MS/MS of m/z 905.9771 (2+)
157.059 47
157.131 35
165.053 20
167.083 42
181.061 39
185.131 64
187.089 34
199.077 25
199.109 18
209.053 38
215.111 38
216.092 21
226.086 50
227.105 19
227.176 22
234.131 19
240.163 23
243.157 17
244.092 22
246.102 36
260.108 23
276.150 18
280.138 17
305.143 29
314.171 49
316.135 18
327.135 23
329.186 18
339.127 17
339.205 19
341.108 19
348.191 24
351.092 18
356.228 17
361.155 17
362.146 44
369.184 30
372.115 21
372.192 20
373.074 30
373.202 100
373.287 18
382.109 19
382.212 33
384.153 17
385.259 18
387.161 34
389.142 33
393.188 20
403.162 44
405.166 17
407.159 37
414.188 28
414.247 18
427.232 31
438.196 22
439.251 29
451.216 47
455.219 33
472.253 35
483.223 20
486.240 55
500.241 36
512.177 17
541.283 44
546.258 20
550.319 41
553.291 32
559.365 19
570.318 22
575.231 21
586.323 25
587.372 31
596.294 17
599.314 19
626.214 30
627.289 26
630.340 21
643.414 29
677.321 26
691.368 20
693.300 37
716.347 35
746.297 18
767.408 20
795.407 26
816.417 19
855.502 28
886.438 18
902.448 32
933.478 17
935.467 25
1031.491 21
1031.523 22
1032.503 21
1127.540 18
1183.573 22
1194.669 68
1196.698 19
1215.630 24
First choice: ENYPIPELGPNDVLLK
Conf.: 0.35
Not ruled out: n/a
Observed mass: 1809.940 Da
Peaks accounted for: 226.09 -> b2-H2O, 244.09 -> b2, 373.29 -> y3, 389.14 -> b3-H2O, 407.16 -> b3, 587.37 -> y5, 855.50 -> y8, 1194.67 -> y11

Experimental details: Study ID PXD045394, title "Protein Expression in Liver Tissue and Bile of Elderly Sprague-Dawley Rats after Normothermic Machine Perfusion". The sample was obtained from Rattus norvegicus. The sample: strain: Sprague-Dawley; material: liver tissue. Enzymatic digestion was performed using trypsin. The instrument used was impact II.